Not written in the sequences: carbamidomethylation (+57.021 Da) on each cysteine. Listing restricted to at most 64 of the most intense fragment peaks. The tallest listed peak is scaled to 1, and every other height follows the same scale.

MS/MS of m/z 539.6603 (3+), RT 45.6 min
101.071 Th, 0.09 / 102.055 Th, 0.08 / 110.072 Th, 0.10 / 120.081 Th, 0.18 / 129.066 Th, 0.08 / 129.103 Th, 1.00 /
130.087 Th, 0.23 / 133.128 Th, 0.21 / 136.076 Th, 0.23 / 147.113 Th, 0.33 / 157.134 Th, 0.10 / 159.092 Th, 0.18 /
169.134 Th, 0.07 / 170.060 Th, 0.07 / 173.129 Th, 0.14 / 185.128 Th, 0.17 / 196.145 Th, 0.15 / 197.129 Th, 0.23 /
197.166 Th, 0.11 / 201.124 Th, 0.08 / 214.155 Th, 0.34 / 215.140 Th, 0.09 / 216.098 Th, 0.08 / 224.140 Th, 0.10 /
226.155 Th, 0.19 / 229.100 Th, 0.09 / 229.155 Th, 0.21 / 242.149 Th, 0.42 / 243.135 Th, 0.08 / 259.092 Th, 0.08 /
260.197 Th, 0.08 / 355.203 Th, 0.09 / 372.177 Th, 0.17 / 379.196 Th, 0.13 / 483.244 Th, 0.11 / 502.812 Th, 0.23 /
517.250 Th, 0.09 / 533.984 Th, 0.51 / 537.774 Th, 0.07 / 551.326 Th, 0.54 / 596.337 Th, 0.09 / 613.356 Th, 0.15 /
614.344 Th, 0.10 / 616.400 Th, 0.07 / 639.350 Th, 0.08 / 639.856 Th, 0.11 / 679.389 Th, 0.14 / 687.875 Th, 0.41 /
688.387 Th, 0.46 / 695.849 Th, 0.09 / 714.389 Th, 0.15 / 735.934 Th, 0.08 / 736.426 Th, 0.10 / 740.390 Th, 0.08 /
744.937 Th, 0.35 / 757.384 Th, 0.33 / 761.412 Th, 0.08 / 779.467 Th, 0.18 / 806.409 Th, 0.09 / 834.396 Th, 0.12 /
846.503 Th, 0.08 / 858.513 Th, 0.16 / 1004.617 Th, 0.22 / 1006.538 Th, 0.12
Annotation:
y1	147.113
y2	260.197
y5	616.400
y6	779.467
y8	1004.617
y8 2+	502.812
y11 2+	688.387
y12 2+	744.937
b5	613.356
b11 2+	679.389
b12 2+	735.934
y1-H2O	129.103
y1-NH3	130.087
y12-NH3 2+	736.426
b4-NH3	483.244
b5-NH3	596.337
b10-NH3 2+	614.344
precursor-NH3 3+	533.984
internal-LEE	372.177
imm E	102.055
imm Y	136.076
Proposed sequence: KLEEIPKYKDLLK
Confidence: firm, 99%
PTMs: none | Calculated mass: 1615.9549 Da | Error: +2.6 ppm | Share of listed intensity explained: 43% | Protein match: 26S proteasome non-ATPase regulatory subunit 12 (PSMD12, O00232)

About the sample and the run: Taxonomy: Homo sapiens. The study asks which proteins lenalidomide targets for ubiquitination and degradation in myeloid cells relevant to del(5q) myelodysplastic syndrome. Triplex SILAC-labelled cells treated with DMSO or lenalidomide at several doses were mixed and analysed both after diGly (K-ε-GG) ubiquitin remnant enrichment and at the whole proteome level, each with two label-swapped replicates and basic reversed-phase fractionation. Proteins were subjected to digestion with trypsin. Fragmentation technique: HCD.